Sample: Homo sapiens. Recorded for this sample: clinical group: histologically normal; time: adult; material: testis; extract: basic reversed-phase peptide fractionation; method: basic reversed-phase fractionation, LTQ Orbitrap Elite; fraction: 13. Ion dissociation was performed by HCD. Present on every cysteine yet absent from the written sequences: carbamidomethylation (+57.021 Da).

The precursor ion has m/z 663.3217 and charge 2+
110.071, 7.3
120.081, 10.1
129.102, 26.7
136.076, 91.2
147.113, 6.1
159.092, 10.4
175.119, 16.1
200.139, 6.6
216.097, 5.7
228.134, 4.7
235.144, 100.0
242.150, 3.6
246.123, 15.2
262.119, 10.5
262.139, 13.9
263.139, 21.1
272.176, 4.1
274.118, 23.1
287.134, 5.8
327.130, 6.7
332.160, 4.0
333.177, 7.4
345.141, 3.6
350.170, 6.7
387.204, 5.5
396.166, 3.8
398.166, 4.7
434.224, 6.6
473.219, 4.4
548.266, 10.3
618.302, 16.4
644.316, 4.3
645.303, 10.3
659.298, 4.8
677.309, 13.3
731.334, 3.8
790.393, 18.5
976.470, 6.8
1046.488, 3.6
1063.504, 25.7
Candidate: YVSWIENTAKD (confidence 99%)
Intensity explained: 75%
From protein: Probable inactive serine protease 37 (PRSS37, A4D1T9)
Residues: 224-234
Order taken from the database: Y1-V2, K10-D11
Fragment annotation: 136.076: immonium Y; 159.092: immonium W; 200.139: int AK; 216.097: int NT; 235.144: a2; 246.123: int SW-CO; 262.139: y2; 263.139: b2; 274.118: int SW; 287.134: int NTA; 327.130: int ENT-H2O; 332.160: b3-H2O; 333.177: y3; 345.141: int ENT; 350.170: b3; 387.204: int SWI; 434.224: y4; 548.266: y5; 659.298: y6-H2O; 677.309: y6; 790.393: y7; 976.470: y8; 1046.488: b9-H2O; 1063.504: y9